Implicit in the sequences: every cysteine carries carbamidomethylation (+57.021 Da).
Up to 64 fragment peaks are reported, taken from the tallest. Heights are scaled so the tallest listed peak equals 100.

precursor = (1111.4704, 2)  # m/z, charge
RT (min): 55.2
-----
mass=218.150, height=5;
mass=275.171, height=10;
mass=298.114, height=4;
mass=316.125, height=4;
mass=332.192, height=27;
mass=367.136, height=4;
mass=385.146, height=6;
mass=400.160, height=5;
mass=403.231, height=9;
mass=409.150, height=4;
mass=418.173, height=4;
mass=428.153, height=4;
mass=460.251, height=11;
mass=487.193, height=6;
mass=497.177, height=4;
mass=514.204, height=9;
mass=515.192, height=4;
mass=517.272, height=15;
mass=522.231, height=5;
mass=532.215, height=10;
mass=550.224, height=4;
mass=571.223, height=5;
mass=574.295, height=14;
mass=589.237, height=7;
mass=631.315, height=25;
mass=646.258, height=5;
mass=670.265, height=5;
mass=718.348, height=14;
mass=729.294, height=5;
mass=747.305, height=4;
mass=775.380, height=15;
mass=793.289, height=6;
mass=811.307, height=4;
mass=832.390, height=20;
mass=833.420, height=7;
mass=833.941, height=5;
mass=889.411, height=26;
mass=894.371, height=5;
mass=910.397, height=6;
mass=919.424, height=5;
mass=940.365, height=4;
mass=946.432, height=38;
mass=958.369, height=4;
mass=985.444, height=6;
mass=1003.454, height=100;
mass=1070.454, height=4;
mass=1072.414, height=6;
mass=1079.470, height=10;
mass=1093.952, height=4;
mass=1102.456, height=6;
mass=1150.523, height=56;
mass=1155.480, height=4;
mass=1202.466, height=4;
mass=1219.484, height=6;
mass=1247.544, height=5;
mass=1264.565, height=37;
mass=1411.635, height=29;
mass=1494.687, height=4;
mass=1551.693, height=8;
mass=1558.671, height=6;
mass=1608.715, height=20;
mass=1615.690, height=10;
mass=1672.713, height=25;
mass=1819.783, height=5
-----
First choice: GGGGSSFGGM(ox)FNFGGGGGSGGGGAGGAK
Confidence: 99%
Other possibilities: none close
Modified residues: oxidation on M10
Elemental formula: C91H132N30O34S
Theoretical neutral mass: 2220.9243 Da
Precursor error: +0.9 ppm
Explained intensity: 86%
Cleavages seen: 21 of 27
Precursor neutral mass: 2220.926 Da
Order taken from the database: G1-S5, A27-K28
Assignments: 218.150 is y2, 275.171 is y3, 332.192 is y4, 403.231 is y5, 460.251 is y6, 517.272 is y7, 574.295 is y8, 631.315 is y9, 718.348 is y10, 832.390 is y12, 889.411 is y13, 946.432 is y14, 1003.454 is y15, 1150.523 is y16, 1264.565 is y17, 1411.635 is y18, 1558.671 is y19, 1615.690 is y20, 1672.713 is y21, 1819.783 is y22, 910.397 is y22^2, 316.125 is b5, 550.224 is b7, 811.307 is b10, 958.369 is b11, 1072.414 is b12, 1219.484 is b13, 985.444 is y15-H2O, 1247.544 is y17-NH3, 1551.693 is y20-CH4SO, 1608.715 is y21-CH4SO, 298.114 is b5-H2O, 385.146 is b6-H2O, 532.215 is b7-H2O, 589.237 is b8-H2O, 646.258 is b9-H2O, 747.305 is b10-CH4SO, 793.289 is b10-H2O, 894.371 is b11-CH4SO, 940.365 is b11-H2O, 1155.480 is b13-CH4SO, 1202.466 is b13-NH3, 522.231 is a7, 1079.470 is prec-CH4SO^2, 1102.456 is prec-H2O^2

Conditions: The sample under study is from Ectocarpus siliculosus. Recorded for this sample: strain: Ec32; material: histones from isolated nuclei; extract: acid-extracted histones, SDS-PAGE gel band, protease digest. The peptides result from digestion with trypsin. Peptides were fragmented with HCD and the spectra were recorded on Q Exactive HF-X.